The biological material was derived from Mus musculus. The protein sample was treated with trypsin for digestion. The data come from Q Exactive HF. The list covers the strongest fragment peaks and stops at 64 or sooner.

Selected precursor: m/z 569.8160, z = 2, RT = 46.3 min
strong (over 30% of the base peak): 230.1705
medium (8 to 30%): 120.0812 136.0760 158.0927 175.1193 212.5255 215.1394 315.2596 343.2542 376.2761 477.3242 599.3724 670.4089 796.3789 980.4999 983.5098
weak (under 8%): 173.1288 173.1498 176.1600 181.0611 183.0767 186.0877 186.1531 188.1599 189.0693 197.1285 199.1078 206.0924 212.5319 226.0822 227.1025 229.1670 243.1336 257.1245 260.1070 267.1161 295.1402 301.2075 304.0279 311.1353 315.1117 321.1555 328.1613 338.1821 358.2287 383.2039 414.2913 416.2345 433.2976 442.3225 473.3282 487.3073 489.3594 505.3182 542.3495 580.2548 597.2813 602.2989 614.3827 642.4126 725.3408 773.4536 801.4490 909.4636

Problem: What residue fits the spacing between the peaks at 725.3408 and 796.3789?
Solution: A gap of 71.0381 fits alanine (A), residue mass 71.0371.

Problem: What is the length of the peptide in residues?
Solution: Number of residues: 8.

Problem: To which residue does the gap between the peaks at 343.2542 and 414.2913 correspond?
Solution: The peaks are 71.0371 apart, matching alanine (A) with residue mass 71.0371.

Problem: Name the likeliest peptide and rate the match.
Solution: (+229.16)-IAQGAMYR, 0.99

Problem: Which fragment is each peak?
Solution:
136.0760  Imm-Y
158.0927  y1-NH3+
175.1193  y1+
230.1705  cleaved tag
257.1245  internal AQG
260.1070  internal GAM
315.2596  a1+
321.1555  y2-NH3+
328.1613  internal AQGA
338.1821  y2+
343.2542  b1+
414.2913  b2+
542.3495  b3+
580.2548  y5-NH3+
597.2813  y5+
599.3724  b4+
642.4126  a5+
670.4089  b5+
725.3408  y6+
773.4536  a6+
796.3789  y7+
801.4490  b6+